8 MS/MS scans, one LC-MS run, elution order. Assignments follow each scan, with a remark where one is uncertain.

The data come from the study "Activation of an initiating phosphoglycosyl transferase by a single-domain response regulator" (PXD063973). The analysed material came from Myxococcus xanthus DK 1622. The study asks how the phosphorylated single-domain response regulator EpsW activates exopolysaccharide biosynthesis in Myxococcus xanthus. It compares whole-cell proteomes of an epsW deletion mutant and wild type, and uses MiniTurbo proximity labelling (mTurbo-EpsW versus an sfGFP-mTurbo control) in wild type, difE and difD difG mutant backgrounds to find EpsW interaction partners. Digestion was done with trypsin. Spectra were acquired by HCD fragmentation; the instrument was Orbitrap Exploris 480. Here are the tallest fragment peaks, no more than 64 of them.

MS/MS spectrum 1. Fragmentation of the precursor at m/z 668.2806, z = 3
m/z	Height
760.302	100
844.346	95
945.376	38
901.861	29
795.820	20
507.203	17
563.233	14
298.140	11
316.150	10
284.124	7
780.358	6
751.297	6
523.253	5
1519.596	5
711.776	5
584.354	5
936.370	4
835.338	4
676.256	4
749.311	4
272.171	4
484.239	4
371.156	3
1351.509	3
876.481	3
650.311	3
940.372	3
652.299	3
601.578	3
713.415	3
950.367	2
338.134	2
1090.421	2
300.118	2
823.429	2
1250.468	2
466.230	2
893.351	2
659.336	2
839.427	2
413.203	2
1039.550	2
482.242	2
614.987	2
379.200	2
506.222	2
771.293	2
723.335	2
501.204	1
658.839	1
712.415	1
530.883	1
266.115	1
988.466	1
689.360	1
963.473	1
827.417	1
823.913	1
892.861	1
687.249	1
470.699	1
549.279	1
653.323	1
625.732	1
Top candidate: no confident match
Observed mass: 2001.820 Da

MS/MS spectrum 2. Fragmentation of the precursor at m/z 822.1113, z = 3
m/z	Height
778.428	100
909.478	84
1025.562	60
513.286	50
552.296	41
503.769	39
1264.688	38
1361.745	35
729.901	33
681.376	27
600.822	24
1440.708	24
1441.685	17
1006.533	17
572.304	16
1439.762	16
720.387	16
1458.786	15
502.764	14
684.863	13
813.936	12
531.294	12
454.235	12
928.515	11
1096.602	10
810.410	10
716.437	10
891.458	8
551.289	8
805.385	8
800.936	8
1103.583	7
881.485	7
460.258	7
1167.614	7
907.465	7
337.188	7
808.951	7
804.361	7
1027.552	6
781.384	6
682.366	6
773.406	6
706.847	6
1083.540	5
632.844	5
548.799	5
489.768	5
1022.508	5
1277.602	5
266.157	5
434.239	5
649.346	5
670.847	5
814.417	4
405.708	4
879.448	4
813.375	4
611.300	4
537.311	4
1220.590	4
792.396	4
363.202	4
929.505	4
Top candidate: KHASLTGDVPPPPAAPPDVK[+14.0157]AEQK
Confidence: tentative
Other candidates: KHASLTGDVPPPPAAPPDVKAE[+14.0157]QK - speculative; KHASLTGDVPPPPAAPPDVKAEQK[+14.0157] - speculative
Observed mass: 2463.312 Da
Matched peaks (top candidate): 266.16 b2, 337.19 internal PPAA, 363.20 internal PPPA, 405.71 b8++, 434.24 internal PPPAA, 460.26 internal PPPPA, 503.77 b10++, 513.29 y9++, 531.29 internal PPPPAA, 537.31 b5, 548.80 y10++, 552.30 b11++, 600.82 b12++, 632.84 y12++, 649.35 b13++, 681.38 y13++, 684.86 b14++, 716.44 y6, 720.39 b15++, 729.90 y14++, 778.43 y15++, 792.40 b8-H2O, 810.41 b8, 814.42 y7-NH3, 881.49 a9, 891.46 b9-H2O, 909.48 b9, 928.52 y8, 1006.53 b10, 1025.56 y9, 1096.60 y10, 1103.58 b11, 1264.69 y12, 1361.75 y13, 1439.76 b15, 1458.79 y14

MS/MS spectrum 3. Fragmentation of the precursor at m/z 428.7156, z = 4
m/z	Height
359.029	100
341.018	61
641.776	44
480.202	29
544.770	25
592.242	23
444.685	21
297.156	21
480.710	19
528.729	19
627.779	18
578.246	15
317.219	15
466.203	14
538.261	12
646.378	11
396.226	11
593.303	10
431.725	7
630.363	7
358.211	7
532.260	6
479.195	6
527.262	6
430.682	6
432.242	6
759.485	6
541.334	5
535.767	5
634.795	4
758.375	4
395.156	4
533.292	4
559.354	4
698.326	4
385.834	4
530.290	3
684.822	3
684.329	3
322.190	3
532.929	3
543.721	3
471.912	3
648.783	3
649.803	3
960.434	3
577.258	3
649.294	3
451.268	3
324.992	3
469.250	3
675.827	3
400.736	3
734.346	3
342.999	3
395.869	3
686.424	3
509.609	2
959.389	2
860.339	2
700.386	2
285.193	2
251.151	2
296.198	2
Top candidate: VPAQMPPEAPPELVAK and a calcium ion in place of two protons (+37.947 Da), position not fixed by the fragments
Confidence: tentative
Observed mass: 1710.833 Da
Matched peaks: 317.22 y3, 396.23 b4, 527.26 b5, 535.77 y10-H2O++, 541.33 y5-H2O, 544.77 y10++, 559.35 y5, 593.30 y11++, 649.80 y12-H2O++, 758.38 y14++, 959.39 b9

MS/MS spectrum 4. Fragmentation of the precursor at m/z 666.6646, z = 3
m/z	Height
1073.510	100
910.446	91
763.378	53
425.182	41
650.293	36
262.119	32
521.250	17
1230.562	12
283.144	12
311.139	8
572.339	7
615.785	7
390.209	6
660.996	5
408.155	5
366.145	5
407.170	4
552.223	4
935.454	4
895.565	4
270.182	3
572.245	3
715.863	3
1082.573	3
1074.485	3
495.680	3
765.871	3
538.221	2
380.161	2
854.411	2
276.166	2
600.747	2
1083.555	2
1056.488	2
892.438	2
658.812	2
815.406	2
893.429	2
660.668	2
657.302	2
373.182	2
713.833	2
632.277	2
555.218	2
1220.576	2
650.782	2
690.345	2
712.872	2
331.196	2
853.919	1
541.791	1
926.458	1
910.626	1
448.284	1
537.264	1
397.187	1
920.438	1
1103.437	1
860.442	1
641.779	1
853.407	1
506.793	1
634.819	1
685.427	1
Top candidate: KYEFPGDDIPIIPGSALK, carrying a calcium ion in place of two protons (+37.947 Da) at an undetermined site
Confidence: tentative
Observed mass: 1996.972 Da
Matched peaks: 448.28 y9++, 495.68 b8++, 552.22 b9++, 572.34 y6, 600.75 b10++, 660.67 precursor-H2O+++, 661.00 precursor-NH3+++, 685.43 y7, 713.83 b12++, 715.86 y14++, 853.92 y16++, 895.57 y9, 926.46 b17++, 935.45 y17++, 1103.44 b9

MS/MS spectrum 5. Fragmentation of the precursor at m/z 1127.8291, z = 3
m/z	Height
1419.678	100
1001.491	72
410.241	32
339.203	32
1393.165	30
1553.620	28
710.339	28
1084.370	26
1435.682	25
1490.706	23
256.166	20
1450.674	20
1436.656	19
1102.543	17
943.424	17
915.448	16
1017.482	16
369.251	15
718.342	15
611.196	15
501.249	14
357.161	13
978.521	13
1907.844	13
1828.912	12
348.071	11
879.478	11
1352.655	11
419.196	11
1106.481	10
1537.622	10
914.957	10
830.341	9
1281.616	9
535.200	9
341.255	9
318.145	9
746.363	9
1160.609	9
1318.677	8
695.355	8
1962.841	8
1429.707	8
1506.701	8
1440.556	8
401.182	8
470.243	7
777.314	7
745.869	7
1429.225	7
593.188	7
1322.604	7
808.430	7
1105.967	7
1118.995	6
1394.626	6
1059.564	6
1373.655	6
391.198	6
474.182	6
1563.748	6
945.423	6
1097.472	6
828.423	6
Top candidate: MMSGGM[+15.9949]PGMGMPMQLPQIAPGYTPPMGQAAMAK
Confidence: speculative
Other candidates: MM[+15.9949]SGGMPGMGMPMQLPQIAPGYTPPMGQAAMAK - speculative; M[+15.9949]MSGGMPGMGMPMQLPQIAPGYTPPMGQAAMAK - speculative
Observed mass: 3380.465 Da
Matched peaks (top candidate): 318.15 internal PGY, 339.20 internal QLP, 357.16 internal PMQ, 410.24 internal PQIA, 470.24 internal PMQL, 474.18 internal PGMGM, 501.25 y10++, 593.19 b6-H2O, 611.20 b6, 695.36 internal PMQLPQ, 710.34 y14++, 745.87 y15++, 914.96 y18++, 1001.49 y10, 1084.37 b11, 1102.54 y11, 1322.60 y13, 1419.68 y14, 1450.67 y28-H2O++, 1490.71 y15, 1553.62 b15, 1828.91 y18, 1962.84 b19

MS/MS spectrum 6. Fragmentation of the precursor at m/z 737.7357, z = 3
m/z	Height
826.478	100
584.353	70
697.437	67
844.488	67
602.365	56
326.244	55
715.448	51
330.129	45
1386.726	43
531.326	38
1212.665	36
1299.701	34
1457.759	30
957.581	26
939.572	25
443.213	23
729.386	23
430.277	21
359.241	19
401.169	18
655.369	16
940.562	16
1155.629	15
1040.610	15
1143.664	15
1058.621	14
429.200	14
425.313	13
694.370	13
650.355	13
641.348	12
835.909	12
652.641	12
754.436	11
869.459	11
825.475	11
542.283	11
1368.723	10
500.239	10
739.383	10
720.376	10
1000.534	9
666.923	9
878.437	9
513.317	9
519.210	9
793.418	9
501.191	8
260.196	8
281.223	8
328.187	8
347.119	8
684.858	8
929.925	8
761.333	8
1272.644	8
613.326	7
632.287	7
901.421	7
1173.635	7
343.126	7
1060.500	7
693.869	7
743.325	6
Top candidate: no reliable match
Observed mass: 2210.185 Da

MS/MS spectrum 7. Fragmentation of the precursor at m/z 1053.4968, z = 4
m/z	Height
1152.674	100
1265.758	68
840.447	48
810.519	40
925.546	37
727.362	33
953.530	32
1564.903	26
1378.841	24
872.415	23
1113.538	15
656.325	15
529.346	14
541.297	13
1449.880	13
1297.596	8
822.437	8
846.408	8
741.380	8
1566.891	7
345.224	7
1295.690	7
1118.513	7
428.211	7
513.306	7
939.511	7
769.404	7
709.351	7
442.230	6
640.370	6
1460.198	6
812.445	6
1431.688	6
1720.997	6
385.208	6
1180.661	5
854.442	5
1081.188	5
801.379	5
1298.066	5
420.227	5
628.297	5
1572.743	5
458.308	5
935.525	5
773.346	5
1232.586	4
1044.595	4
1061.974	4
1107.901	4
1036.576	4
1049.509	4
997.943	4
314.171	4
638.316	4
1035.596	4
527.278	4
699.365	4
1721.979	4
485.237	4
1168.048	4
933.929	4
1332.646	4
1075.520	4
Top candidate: VFGPEAAEAPPPQGPTAEEVLQEFQEAADESAAPMEEGKR selected as M+1
Confidence: good
Modifications: none | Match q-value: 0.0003 | Observed mass: 4209.958 Da (M+1 peak) | Order taken from the database: V1-E8, P12-E18, E23-E30, S31-A33, P34-R40
Matched peaks: 801.38 b8, 846.41 y7, 872.42 b9, 997.94 y18++, 1061.97 y19++, 1075.52 y10, 1113.54 y31+++, 1118.51 y20++, 1168.05 y21++, 1232.59 y22++, 1572.74 y29++

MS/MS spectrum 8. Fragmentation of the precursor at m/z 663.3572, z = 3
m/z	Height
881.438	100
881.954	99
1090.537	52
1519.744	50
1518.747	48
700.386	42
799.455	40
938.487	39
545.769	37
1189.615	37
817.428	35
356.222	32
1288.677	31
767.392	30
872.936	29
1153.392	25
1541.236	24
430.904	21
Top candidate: ILEVGQEVEAVVLDIDPK, carrying a sodium ion in place of a proton (+21.982 Da) at an undetermined site
Confidence: tentative
Observed mass: 1987.050 Da
Matched peaks: 356.22 b3, 700.39 y6, 767.39 y14++, 799.46 y7, 872.94 y16-NH3++, 881.44 y16++, 1090.54 b10, 1189.62 b11, 1288.68 b12